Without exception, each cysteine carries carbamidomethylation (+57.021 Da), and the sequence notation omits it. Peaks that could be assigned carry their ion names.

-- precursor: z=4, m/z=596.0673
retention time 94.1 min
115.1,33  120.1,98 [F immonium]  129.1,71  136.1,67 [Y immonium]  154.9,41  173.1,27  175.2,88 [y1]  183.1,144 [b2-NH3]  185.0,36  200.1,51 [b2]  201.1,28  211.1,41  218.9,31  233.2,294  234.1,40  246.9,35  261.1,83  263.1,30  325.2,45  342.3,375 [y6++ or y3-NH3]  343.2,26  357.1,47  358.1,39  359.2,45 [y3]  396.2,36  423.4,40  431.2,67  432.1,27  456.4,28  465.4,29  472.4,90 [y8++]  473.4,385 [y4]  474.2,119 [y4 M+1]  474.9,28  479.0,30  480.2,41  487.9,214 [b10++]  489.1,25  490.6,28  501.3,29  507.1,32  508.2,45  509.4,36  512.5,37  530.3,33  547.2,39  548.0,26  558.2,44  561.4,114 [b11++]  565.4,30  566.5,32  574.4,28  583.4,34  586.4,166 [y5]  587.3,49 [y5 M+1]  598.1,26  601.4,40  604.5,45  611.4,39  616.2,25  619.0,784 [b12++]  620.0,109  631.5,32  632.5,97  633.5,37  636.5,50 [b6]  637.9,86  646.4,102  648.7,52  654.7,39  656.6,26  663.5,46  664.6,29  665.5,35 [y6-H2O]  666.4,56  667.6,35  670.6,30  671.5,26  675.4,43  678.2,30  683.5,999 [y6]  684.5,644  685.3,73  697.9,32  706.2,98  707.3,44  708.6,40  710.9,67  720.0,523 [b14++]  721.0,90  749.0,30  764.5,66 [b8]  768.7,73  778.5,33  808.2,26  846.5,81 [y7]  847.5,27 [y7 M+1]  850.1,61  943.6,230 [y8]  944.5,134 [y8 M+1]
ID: AKHGLEAGPLFDMAPYPINAIR [99%]
PTMs: none
Chemical formula: C109H169N29O29S
Error: +1.6 ppm
Bond coverage: 13 of 21
Precursor neutral mass: 2380.240 Da
Order taken from the database: A1-K2, H3-E6, A7-G8, P9-L10, M13-A14, A20-I21

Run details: The study's record names Rhizobium sp. Leaf68 and Sphingomonas sp. Leaf257. The proteins were cleaved with trypsin. Acquisition details: instrument Orbitrap Fusion, fragmentation HCD. Fragment masses are of low resolution, good to about 0.5 m/z.